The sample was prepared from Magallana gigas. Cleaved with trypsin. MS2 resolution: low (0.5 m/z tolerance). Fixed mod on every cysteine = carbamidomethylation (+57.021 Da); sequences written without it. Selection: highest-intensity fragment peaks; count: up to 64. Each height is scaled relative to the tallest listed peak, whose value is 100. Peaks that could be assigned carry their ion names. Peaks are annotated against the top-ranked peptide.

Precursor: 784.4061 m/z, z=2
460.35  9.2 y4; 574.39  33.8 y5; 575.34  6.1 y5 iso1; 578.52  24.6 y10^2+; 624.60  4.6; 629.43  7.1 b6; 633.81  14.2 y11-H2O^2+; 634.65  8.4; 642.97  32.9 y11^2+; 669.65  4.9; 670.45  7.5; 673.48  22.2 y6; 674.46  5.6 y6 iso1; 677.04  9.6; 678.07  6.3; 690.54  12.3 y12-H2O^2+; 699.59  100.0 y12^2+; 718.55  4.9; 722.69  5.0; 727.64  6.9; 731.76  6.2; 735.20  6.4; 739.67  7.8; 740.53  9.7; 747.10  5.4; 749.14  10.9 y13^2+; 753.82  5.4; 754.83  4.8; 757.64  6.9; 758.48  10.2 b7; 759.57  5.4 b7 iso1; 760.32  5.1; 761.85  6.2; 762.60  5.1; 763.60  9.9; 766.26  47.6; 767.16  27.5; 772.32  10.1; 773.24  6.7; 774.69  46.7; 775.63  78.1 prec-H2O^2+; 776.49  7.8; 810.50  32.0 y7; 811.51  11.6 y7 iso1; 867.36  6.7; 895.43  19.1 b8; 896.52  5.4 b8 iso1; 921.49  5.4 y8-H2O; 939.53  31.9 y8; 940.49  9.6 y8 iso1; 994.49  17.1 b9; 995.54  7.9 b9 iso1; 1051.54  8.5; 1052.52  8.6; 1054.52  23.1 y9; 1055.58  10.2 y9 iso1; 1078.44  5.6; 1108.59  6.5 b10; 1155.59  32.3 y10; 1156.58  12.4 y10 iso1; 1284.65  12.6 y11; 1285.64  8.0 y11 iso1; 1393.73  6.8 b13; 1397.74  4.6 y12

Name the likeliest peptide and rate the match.
AVLETDEHVNTLAR (confident)

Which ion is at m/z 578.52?
mz=578.52; ion=y10^2+; description=the last 10 residues (TDEHVNTLAR), charge 2+